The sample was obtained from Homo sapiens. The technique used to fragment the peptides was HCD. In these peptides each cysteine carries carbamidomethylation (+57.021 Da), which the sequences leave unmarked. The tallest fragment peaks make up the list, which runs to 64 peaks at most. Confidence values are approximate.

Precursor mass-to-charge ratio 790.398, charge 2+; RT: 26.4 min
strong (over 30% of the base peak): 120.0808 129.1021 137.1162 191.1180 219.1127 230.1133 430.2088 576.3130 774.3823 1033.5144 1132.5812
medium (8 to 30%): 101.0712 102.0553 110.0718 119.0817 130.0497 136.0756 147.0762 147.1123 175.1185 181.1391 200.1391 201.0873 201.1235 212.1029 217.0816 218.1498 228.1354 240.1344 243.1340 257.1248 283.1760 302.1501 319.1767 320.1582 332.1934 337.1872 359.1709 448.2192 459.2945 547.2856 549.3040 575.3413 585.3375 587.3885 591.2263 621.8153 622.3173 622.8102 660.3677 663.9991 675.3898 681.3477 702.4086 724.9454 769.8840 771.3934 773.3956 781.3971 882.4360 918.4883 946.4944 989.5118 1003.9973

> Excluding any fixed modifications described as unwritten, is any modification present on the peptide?
Yes, as follows: deamidation on N6.

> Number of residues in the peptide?
Its length is 15 residues.

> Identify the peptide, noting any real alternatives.
AFTQVN(+0.98)SEDKGALAK
Certainty: 99%

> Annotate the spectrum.
mz,ion
101.0712,imm Q
102.0553,imm E
120.0808,imm F
129.1021,y1-18
147.1123,y1
191.1180,a2
200.1391,y2-18
201.1235,y2-17
218.1498,y2
219.1127,b2
302.1501,b3-18
320.1582,b3
430.2088,b4-18
448.2192,b4
459.2945,y5
547.2856,b5
587.3885,y6
621.8153,y12-18^2
622.3173,y12-17^2
681.3477,y13^2
702.4086,y7
781.3971,parent-18^2
918.4883,y9
1033.5144,y10
1132.5812,y11